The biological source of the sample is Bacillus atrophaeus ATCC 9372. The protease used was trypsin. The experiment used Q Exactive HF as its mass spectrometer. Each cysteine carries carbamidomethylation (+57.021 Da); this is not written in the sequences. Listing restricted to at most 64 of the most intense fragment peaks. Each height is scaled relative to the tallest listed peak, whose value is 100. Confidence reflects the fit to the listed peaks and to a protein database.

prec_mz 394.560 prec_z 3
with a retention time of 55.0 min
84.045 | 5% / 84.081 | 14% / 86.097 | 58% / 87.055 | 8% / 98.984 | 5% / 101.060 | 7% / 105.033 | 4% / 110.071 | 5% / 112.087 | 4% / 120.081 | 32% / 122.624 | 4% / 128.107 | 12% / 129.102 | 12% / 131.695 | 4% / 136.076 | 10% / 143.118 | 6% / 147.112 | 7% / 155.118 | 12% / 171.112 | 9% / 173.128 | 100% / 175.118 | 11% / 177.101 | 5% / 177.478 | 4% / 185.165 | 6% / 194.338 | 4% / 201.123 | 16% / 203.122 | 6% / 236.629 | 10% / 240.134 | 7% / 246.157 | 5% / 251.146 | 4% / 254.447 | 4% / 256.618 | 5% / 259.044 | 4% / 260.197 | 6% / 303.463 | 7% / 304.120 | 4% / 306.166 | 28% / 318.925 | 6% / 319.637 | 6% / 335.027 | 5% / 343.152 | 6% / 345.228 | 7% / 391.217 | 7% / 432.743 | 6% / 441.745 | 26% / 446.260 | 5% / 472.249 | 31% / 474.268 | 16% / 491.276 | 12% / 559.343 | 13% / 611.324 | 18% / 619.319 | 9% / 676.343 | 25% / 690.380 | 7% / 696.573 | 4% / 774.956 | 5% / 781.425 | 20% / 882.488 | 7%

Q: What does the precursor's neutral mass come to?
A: Multiplying (m/z − 1.00728) by 3 gives a neutral mass of 1180.658 Da.

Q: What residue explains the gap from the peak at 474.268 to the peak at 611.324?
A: Measured gap 137.056 versus residue mass 137.059: a match to histidine (H).

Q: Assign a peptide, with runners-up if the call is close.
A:
  SIVTGLHEGLR (confidence 0.99)

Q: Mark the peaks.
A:
- 173.128: a2
- 86.097: immonium L/I
- 306.166: y5++
- 441.745: y8++
- 781.425: y7
- 611.324: y5
- 201.123: b2
- 474.268: y4
- 491.276: y9++
- 175.118: y1
- 171.112: int. GL
- 391.217: y7++
- 882.488: y8
- 690.380: b7-H2O
- 345.228: y3
- 143.118: int. GL-CO
- 432.743: y8-H2O++
- 110.071: immonium H
- 84.045: immonium E-H2O
- 112.087: immonium R-NH3

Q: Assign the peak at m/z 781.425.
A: The peak at m/z 781.425 belongs to y7, i.e. the last 7 residues (GLHEGLR), charge 1+.

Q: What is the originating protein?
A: Transcription-repair-coupling factor (mfd, A0ABN3ZH94), residues 16 to 26.